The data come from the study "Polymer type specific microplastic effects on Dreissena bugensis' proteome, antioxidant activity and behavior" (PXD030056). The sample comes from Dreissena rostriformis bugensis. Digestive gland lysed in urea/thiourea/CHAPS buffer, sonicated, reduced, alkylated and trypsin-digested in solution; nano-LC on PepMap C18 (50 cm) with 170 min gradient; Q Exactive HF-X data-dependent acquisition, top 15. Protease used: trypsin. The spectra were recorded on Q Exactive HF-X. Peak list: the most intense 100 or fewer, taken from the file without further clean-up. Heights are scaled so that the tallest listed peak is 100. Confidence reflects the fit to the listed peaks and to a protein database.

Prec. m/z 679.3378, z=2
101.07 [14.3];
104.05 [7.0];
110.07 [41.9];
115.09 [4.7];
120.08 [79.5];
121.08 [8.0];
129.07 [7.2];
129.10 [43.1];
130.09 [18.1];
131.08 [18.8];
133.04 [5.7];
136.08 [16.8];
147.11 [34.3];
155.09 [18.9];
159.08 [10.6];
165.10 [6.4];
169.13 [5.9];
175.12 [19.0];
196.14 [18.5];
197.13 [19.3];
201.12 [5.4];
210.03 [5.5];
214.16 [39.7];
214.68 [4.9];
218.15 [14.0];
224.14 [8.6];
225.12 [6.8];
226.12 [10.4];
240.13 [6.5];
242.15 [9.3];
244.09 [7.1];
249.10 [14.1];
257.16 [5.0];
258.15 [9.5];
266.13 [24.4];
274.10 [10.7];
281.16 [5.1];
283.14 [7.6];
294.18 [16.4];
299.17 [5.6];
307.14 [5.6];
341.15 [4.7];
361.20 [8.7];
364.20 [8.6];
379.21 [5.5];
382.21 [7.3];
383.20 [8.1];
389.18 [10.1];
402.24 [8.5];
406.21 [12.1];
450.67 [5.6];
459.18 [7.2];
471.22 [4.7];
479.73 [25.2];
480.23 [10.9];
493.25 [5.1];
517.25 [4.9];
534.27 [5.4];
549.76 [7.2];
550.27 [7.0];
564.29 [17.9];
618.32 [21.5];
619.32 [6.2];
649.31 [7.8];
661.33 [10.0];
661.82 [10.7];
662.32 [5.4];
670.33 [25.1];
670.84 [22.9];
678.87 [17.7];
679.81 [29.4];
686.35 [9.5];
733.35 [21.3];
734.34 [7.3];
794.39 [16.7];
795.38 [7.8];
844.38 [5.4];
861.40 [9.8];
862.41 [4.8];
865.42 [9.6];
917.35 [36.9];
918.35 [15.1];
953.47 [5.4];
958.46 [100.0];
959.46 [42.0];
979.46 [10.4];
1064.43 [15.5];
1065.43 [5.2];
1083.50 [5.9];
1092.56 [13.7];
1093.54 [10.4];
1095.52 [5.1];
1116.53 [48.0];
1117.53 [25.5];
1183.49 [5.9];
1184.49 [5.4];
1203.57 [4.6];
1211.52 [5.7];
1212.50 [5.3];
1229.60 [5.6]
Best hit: QIGTPQDSEQVR - very strong, 99%
Theoretical neutral mass: 1356.6634 Da
Mass error: -1.7 ppm
Share of listed intensity explained: 38%
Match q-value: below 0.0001
Neutral mass: 1356.661 Da
Fragment matches:
* 101.07 = a1
* 175.12 = y1
* 214.16 = a2
* 224.14 = b2-H2O
* 225.12 = b2-NH3
* 242.15 = b2
* 257.16 = y2-NH3
* 281.16 = b3-H2O
* 299.17 = b3
* 341.15 = PQD internal
* 382.21 = b4-H2O
* 383.20 = b4-NH3
* 402.24 = y3
* 471.22 = y8-NH3²⁺
* 479.73 = y8²⁺
* 480.23 = y8²⁺ M+1
* 549.76 = y10-H2O²⁺
* 550.27 = y10-H2O²⁺ M+1
* 618.32 = y5
* 619.32 = y5 M+1
* 670.33 = precursor-H2O²⁺
* 670.84 = precursor-H2O²⁺ M+1
* 733.35 = y6
* 734.34 = y6 M+1
* 844.38 = y7-NH3
* 861.40 = y7
* 862.41 = y7 M+1
* 958.46 = y8
* 959.46 = y8 M+1
* 1116.53 = y10
* 1117.53 = y10 M+1
* 1229.60 = y11